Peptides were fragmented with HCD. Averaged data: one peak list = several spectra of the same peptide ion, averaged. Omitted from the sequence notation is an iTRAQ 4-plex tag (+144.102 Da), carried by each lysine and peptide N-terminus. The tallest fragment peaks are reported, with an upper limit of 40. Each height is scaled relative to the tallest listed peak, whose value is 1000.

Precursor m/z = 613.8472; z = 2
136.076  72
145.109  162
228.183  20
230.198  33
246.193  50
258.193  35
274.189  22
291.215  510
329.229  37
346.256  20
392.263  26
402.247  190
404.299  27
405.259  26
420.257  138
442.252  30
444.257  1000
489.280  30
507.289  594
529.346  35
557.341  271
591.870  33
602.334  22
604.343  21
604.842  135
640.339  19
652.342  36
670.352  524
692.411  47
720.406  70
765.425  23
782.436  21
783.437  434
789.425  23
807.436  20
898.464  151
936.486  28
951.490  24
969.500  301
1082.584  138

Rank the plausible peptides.
IADLYSEK (0.99)

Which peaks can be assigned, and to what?
136.076 [Imm-Y] | 145.109 [cleaved tag] | 230.198 [a1] | 258.193 [b1] | 274.189 [y1-NH3] | 291.215 [y1] | 329.229 [b2] | 402.247 [y2-H2O] | 420.257 [y2] | 444.257 [b3] | 489.280 [y3-H2O] | 507.289 [y3] | 529.346 [a4] | 557.341 [b4] | 604.842 [p-H2O^2] | 652.342 [y4-H2O] | 670.352 [y4] | 692.411 [a5] | 720.406 [b5] | 765.425 [y5-H2O] | 783.437 [y5] | 789.425 [b6-H2O] | 807.436 [b6] | 898.464 [y6] | 936.486 [b7] | 951.490 [y7-H2O] | 969.500 [y7]

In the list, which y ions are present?
y1, y2, y3, y4, y5, y6 and y7.